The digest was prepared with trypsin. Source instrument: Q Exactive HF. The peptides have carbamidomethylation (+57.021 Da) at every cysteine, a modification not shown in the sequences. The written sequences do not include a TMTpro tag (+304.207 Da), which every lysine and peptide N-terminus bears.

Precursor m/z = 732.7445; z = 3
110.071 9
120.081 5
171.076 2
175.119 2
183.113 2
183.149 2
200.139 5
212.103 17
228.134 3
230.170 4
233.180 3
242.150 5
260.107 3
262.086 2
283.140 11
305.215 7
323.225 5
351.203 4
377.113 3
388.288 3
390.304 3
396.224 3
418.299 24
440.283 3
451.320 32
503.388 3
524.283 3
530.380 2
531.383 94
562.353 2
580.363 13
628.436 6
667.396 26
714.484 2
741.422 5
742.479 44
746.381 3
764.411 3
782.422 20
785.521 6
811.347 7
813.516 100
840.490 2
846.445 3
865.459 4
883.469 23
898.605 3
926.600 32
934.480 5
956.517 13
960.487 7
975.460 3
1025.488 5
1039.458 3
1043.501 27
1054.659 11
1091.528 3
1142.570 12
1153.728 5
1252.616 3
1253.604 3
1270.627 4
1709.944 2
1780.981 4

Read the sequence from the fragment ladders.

The precursor has m/z 732.7445 and charge 3+, which gives a neutral mass of 2195.212 Da.

Starting from water plus a proton (19.018), the y series reads from the C-terminus:
y1 451.320: +432.302 = K(+304.21)
y2 580.363: +129.043 = E
y3 667.396: +87.033 = S
y4 782.422: +115.026 = D
y5 883.469: +101.047 = T
y6 1043.501: +160.032 = C(+57.02)
y7 1142.570: +99.069 = V
y8 1270.627: +128.057 = Q
From the final y ion to the whole peptide (MH+): 925.59 = an unassigned stretch

Start at 1.007 (a proton) and follow the b series from the N-terminus:
b1 418.299: +417.292 = L/I with the terminal +304.21
b2 531.383: +113.084 = L/I
b3 628.436: +97.053 = P
b4 742.479: +114.043 = N
b5 813.516: +71.037 = A
b6 926.600: +113.084 = L/I
b7 1054.659: +128.059 = Q
b8 1153.728: +99.069 = V

The peptide LIPNAIQVCTDSEK is the match, with a theoretical mass of 2195.212 Da. The steps do not tell L from I, so the letters chosen there are not shown by the ladders.

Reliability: confident
Ion assignments: 451.320 y1 +K | 580.363 y2 +E | 667.396 y3 +S | 782.422 y4 +D | 883.469 y5 +T | 1043.501 y6 +C | 1142.570 y7 +V | 1270.627 y8 +Q | 418.299 b1 +L | 531.383 b2 +I | 628.436 b3 +P | 742.479 b4 +N | 813.516 b5 +A | 926.600 b6 +I | 1054.659 b7 +Q | 1153.728 b8 +V | 562.353 y2-H2O | 764.411 y4-H2O | 865.459 y5-H2O | 1025.488 y6-H2O | 1252.616 y8-H2O | 1253.604 y8-NH3 | 390.304 a1 | 503.388 a2 | 714.484 a4 | 785.521 a5 | 898.605 a6 | 200.139 internal QV-CO | 212.103 internal PN | 228.134 internal QV | 242.150 internal IQ | 260.107 internal VC | 262.086 internal CT | 283.140 internal PNA | 377.113 internal CTD | 396.224 internal IPNA | 524.283 internal PNAIQ | 305.215 whole tag